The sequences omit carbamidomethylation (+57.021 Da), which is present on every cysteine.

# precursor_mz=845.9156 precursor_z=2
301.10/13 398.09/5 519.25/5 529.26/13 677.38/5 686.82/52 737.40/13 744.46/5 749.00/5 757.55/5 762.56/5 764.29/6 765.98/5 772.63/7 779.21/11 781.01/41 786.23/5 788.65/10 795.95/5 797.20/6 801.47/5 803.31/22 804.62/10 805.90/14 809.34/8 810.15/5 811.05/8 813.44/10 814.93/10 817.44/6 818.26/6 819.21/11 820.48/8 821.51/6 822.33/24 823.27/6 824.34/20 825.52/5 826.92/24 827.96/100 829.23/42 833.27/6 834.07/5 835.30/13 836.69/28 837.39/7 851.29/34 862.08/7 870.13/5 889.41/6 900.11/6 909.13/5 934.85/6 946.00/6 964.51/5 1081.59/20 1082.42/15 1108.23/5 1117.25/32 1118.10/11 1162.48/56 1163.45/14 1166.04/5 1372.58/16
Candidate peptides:
1) [+43.0058]-SSTPLPTISSSAENTR | strong, 85%
Chemical formula: C68H115N21O29
Share of listed intensity explained: 39%
Source protein: Lamina-associated polypeptide 2, isoform alpha (TMPO, P42166)
Protein positions: 158-173
Protein's organism: Homo sapiens
Neutral mass: 1689.817 Da
Order not shown by the fragments: P4-L5, P6-T7, S11-A12, E13-R16
Peaks accounted for: 301.10 [b3-H2O+] | 398.09 [b4-H2O+] | 519.25 [y4+] | 529.26 [b5+] | 677.38 [y6+] | 686.82 [y13++] | 737.40 [y14++] | 764.29 [y7+] | 781.01 [y15++] | 822.33 [b8-H2O+] | 823.27 [b8-H2O+ iso1] | 833.27 [y8-H2O+] | 836.69 [precursor-H2O++] | 851.29 [y8+] | 964.51 [y9+] | 1162.48 [y11+] | 1163.45 [y11+ iso1] | 1372.58 [y13+]

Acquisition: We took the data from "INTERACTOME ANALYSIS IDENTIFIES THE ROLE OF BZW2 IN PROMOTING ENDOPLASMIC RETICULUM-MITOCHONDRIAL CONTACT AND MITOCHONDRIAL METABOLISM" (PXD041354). The sample was prepared from Homo sapiens. The study maps the interactome of BZW2, a little-studied cancer-promoting protein, using SILAC-labelled anti-FLAG pull-downs from HEK293 cells expressing Flag-tagged versus tag-free BZW2. Two forward and two label-swapped reverse experiments were run, and each run mixes tagged and control pull-downs, so enrichment is read from heavy/light ratios within runs. Sample details: strain: HEK293; material: cells; genotype: stable BZW2 expression; extract: anti-FLAG immunoprecipitation. The enzyme used for digestion was trypsin. The instrument was Orbitrap Fusion, and the fragmentation method was CID. Low-resolution MS/MS; allow 0.5 m/z on fragment masses.